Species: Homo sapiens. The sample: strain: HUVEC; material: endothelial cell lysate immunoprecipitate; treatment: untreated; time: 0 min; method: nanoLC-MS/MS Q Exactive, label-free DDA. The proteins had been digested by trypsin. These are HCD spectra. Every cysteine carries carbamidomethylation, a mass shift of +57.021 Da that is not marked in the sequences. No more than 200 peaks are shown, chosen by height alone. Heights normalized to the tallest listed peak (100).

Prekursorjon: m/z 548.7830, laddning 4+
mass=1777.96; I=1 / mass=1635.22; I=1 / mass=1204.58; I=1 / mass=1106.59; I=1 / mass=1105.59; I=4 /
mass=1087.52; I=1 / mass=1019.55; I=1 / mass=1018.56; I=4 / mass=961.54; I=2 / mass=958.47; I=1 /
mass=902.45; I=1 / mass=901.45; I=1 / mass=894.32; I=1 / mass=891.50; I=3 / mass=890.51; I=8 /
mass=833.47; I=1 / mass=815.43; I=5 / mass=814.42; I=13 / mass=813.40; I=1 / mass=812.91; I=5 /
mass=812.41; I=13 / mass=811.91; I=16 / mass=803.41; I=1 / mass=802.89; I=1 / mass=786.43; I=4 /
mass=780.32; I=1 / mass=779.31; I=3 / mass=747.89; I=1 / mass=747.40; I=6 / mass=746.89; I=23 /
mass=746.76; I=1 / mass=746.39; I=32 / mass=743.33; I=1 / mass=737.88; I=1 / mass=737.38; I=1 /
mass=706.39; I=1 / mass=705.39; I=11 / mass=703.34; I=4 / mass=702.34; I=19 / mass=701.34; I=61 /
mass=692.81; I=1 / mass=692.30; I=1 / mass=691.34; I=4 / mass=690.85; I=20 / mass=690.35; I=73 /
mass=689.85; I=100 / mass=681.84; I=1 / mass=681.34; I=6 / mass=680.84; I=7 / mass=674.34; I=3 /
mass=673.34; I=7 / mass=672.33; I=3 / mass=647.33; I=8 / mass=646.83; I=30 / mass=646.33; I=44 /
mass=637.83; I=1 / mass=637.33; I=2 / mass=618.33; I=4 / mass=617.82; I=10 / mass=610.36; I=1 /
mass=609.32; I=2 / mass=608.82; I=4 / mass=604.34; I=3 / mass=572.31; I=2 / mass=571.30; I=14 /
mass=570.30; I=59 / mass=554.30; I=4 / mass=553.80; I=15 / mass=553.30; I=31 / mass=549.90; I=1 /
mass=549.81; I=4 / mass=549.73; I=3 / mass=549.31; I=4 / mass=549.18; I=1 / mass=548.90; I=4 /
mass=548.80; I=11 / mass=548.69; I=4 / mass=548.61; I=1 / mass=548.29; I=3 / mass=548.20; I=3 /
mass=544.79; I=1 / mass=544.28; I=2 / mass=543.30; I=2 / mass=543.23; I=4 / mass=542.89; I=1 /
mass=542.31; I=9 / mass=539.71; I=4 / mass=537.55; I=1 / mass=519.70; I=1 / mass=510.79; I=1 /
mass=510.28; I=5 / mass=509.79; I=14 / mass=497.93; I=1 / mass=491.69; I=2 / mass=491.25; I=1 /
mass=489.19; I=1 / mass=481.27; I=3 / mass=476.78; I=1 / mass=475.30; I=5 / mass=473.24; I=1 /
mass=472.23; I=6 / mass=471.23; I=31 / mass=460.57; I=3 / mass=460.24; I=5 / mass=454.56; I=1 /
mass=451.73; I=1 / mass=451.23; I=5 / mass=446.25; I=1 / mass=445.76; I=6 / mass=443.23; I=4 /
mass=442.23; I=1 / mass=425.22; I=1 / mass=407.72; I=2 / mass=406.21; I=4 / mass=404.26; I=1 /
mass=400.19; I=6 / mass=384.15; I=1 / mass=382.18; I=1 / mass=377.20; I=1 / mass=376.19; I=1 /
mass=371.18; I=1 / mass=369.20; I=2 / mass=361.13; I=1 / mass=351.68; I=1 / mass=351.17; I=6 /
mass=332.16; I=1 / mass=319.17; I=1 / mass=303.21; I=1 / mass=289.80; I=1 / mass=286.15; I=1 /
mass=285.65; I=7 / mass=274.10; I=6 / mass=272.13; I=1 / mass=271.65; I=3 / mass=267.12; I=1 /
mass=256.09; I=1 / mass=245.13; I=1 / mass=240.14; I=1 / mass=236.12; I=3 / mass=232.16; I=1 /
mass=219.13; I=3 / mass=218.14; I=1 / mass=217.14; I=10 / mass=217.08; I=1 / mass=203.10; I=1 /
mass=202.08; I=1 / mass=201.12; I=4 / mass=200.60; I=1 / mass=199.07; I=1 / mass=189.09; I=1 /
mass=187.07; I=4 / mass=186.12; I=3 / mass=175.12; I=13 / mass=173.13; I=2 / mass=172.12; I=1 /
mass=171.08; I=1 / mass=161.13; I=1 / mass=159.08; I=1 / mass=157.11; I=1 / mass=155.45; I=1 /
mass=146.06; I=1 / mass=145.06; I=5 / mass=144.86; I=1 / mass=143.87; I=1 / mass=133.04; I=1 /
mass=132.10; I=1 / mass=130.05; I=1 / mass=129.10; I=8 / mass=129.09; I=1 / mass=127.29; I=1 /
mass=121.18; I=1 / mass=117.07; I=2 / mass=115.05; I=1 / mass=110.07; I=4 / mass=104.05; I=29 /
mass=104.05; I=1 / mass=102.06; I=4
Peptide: RDQAVMISGESGAGKTEATKR (confidence 99%)
PTMs: none
Elemental formula: C88H154N30O33S
Theoretical neutral mass: 2191.1015 Da
Error: +0.6 ppm
Cleavages seen: 19 of 20
Taxon: Homo sapiens
Stretches of unproven order: R1-D2
What each peak is: y1 at 175.12, y2 at 303.21, y3 at 404.26, y4 at 475.30, y5 at 604.34, y6 at 705.39, y7 at 833.47, y8 at 890.51, y8^2+ at 445.76, y9 at 961.54, y9^2+ at 481.27, y10 at 1018.56, y10^2+ at 509.79, y11 at 1105.59, y11^2+ at 553.30, y11^3+ at 369.20, y12^2+ at 617.82, y13^2+ at 646.33, y14^2+ at 689.85, y14^3+ at 460.24, y15^2+ at 746.39, y15^3+ at 497.93, y16^2+ at 811.91, b2 at 272.13, b3 at 400.19, b3^2+ at 200.60, b4 at 471.23, b4^2+ at 236.12, b5 at 570.30, b5^2+ at 285.65, b6 at 701.34, b6^2+ at 351.17, b7 at 814.42, b7^2+ at 407.72, b8 at 901.45, b8^2+ at 451.23, b9 at 958.47, b10 at 1087.52, b20^3+ at 673.34, y1-H2O at 157.11, y12-H2O^2+ at 608.82, y13-H2O^2+ at 637.33, y14-H2O^2+ at 680.84, y15-H2O^2+ at 737.38, y15-NH3^2+ at 737.88, y16-NH3^2+ at 803.41, b3-H2O at 382.18, b8-H2O^2+ at 442.23, a4 at 443.23, a5 at 542.31, a7 at 786.43, precursor-H2O^4+ at 544.28, int. SG-CO at 117.07, int. SG at 145.06, int. GE-CO at 159.08, int. IS-CO at 173.13, int. GK at 186.12, int. GE at 187.07, int. ES-CO at 189.09, int. ES-H2O at 199.07, int. IS at 201.12, int. ES at 217.08, int. MI-CO at 217.14, int. MI at 245.13, int. SGE-H2O at 256.09, int. SGE at 274.10, int. MIS at 332.16, int. SGES at 361.13, imm(E) at 102.06, imm(M) at 104.05, int. SG iso1 at 146.06, int. MI-CO iso1 at 218.14, b5^2+ iso1 at 286.15, b6^2+ iso1 at 351.68, b8^2+ iso1 at 451.73, y14^3+ iso1 at 460.57, y10^2+ iso1 at 510.28, y10^2+ iso2 at 510.79, y11^2+ iso1 at 553.80, y11^2+ iso2 at 554.30, b5 iso1 at 571.30, b5 iso2 at 572.31, y12-H2O^2+ iso1 at 609.32, y13-H2O^2+ iso1 at 637.83, y13^2+ iso1 at 646.83, y13^2+ iso2 at 647.33, y14-H2O^2+ iso1 at 681.34, y14-H2O^2+ iso2 at 681.84, y14^2+ iso1 at 690.35, y14^2+ iso2 at 690.85, b6 iso1 at 702.34, b6 iso2 at 703.34, y6 iso1 at 706.39, y15^2+ iso1 at 746.89, y15^2+ iso2 at 747.40, y16^2+ iso1 at 812.41, y16^2+ iso2 at 812.91, b7 iso1 at 815.43, b8 iso1 at 902.45, y10 iso1 at 1019.55, y11 iso1 at 1106.59